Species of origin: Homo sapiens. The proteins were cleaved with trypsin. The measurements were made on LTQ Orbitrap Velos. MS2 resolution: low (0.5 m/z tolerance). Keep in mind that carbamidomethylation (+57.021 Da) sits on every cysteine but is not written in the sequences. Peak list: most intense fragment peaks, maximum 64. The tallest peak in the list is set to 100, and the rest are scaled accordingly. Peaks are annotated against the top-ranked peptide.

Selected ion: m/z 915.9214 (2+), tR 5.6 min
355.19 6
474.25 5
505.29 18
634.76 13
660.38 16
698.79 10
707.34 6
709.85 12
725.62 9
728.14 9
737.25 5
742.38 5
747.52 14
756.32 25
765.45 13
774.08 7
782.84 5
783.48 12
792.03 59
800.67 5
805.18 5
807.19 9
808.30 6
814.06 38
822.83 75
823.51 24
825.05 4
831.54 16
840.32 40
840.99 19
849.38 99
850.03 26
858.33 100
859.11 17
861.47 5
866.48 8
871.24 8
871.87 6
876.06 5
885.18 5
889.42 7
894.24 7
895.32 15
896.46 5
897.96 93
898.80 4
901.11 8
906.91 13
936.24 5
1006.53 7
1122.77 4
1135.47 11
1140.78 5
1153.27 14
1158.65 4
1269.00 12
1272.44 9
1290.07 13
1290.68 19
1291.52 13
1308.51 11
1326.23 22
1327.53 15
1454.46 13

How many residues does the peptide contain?
Residues: 16.

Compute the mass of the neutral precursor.
(m/z − 1.00728) × 2 = 1829.828 Da.

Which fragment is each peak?
505.29 is y4 | 707.34 is y6 | 895.32 is y8 | 1153.27 is y10 | 709.85 is y12++ | 774.08 is y13++ | 822.83 is y14++ | 866.48 is y15++ | 807.19 is b7 | 936.24 is b8 | 1326.23 is b12 | 1454.46 is b13 | 792.03 is b14++ | 849.38 is b15++ | 1272.44 is y11-H2O | 1308.51 is b12-H2O | 840.32 is b15-H2O++ | 906.91 is p-H2O++ | 896.46 is y8 13C

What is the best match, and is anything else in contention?
1. VSPEKHEESTSDKKDD	probable, 90%

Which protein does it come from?
Lysophosphatidylcholine acyltransferase 2 (LPCAT2, Q7L5N7), residues 529 to 544.

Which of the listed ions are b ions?
b7, b8, b12, b13, b14 and b15.

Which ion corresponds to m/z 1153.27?
Peak m/z 1153.27 -> y10: the last 10 residues (EESTSDKKDD), charge 1+.